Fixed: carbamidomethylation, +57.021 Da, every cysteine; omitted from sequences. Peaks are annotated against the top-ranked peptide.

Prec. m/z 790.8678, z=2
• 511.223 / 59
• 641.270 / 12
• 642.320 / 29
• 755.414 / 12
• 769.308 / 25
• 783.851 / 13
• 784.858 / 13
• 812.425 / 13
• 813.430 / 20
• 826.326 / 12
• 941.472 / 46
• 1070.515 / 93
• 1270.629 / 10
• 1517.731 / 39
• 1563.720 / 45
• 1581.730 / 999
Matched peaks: 511.22 [b3]; 642.32 [y5]; 755.41 [y6]; 769.31 [b5]; 812.43 [y7]; 826.33 [b6]; 941.47 [y8]; 1070.52 [y9]; 1270.63 [y10]
Match: M(+15.99)YK(+72.02)EEGLNAFYK
Reliability: 75%
Observed mass: 1579.721 Da

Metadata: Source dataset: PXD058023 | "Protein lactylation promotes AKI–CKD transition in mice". Sample: Mus musculus. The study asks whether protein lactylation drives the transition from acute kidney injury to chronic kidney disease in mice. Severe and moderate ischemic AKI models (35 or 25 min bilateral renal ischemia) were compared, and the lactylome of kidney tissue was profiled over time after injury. Recorded for this sample: material: kidney. The peptides result from digestion with trypsin. Source instrument: timsTOF Pro. Where isotope peaks gave a fragment's charge, it was converted to its singly charged m/z.